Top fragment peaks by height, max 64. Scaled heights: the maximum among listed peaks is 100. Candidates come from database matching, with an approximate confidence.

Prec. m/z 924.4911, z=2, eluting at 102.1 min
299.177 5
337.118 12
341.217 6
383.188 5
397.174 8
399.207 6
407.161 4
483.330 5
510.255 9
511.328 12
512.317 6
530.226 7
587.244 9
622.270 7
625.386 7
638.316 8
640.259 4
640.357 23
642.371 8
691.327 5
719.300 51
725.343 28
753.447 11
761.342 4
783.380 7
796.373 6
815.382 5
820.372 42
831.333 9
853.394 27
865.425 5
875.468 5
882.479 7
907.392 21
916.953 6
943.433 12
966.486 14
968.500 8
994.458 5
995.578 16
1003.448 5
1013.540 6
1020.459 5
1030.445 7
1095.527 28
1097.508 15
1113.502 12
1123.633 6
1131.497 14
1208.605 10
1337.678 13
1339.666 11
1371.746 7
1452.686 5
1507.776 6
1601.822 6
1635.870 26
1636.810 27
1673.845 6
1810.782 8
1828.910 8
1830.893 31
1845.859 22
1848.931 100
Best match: VLQGLEIELQSQLSM(+31.99)K
Confidence in the match: 90%
Other possibilities: none
Mods: dioxidation on M15
Formula: C79H138N20O28S
Monoisotopic mass: 1846.9710 Da
Precursor error: -1.8 ppm
Bond coverage: 10 of 15
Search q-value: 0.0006
Source protein: Keratin, type I cytoskeletal 16 (KRT16, P08779)
Position in protein: 339-354
Taxon: Homo sapiens
What each peak is:
| m/z | ion |
|---|---|
| 1095.53 | y9 |
| 725.34 | y6 |
| 853.39 | y7 |
| 640.36 | b6 |
| 995.58 | b9 |
| 966.49 | y8 |
| 1337.68 | y11 |
| 511.33 | b5 |
| 753.45 | b7 |
| 1208.61 | y10 |
| 510.26 | y4 |
| 638.32 | y5 |
| 397.17 | y3 |
| 882.48 | b8 |
| 1123.63 | b10 |
| 1507.78 | y13 |
| 341.22 | b3 |
| 483.33 | a5 |

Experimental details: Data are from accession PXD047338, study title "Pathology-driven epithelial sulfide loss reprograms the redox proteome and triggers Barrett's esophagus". Sample source (organism): Homo sapiens. Sample conditions: material: esophageal biopsy. Digest: trypsin. The instrument used was timsTOF Pro 2.